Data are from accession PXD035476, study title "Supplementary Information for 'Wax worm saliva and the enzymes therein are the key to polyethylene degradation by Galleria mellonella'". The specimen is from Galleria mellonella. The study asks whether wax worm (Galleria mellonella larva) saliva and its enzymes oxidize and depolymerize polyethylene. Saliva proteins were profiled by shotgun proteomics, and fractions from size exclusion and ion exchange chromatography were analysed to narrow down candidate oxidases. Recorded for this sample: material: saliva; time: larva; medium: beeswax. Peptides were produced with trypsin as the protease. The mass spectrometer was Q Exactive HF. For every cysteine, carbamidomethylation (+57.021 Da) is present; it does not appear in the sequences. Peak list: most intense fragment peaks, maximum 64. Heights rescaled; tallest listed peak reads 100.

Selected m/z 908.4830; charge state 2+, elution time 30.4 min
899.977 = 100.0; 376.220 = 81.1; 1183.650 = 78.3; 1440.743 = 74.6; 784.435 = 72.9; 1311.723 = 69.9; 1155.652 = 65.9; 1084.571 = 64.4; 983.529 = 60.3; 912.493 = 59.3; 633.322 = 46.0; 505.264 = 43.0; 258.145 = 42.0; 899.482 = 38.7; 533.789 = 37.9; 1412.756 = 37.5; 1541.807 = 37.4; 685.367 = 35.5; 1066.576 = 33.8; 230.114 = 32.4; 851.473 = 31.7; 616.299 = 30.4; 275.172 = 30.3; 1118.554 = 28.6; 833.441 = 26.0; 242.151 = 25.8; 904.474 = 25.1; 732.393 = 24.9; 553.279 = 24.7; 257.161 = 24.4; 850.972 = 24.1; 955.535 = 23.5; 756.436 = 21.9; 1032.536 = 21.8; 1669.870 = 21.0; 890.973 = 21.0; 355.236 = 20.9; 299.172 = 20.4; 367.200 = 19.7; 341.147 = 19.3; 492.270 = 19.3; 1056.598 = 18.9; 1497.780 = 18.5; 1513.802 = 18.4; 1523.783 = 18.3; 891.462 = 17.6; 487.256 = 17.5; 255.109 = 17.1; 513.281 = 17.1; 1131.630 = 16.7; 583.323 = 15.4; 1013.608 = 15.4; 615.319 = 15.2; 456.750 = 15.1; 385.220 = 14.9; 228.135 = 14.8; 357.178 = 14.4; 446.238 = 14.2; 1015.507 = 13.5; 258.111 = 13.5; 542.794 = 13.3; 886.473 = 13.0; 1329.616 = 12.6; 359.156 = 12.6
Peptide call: DRLQTAVQATVQETQK
Probability correct: 0.99
PTMs: none
Precursor mass error: +1.5 ppm
Measured neutral mass: 1814.951 Da
Stretches of unproven order: R2-L3, T5-A6
Matched peaks: 275.172 (y2), 376.220 (y3), 505.264 (y4), 633.322 (y5), 732.393 (y6), 833.441 (y7), 904.474 (y8), 1032.536 (y9), 850.972 (y15^2), 385.220 (b3), 513.281 (b4), 685.367 (b6), 784.435 (b7), 912.493 (b8), 456.750 (b8^2), 983.529 (b9), 492.270 (b9^2), 1084.571 (b10), 542.794 (b10^2), 1183.650 (b11), 1440.743 (b13), 1541.807 (b14), 1669.870 (b15), 257.161 (y2-18), 258.145 (y2-17), 487.256 (y4-18), 615.319 (y5-18), 616.299 (y5-17), 886.473 (y8-18), 1015.507 (y9-17), 255.109 (b2-17), 1066.576 (b10-18), 533.789 (b10-18^2), 583.323 (b11-18^2), 1523.783 (b14-18), 756.436 (a7), 955.535 (a9), 1155.652 (a11), 1412.756 (a13), 1513.802 (a14), 899.482 (prec-18^2), 899.977 (prec-17^2), 228.135 (internal VQ), 230.114 (internal QT), 242.151 (internal LQ), 258.111 (internal QE), 299.172 (internal AVQ), 341.147 (internal QET-18), 357.178 (internal VQE), 359.156 (internal QET), 851.473 (y15^2 iso1)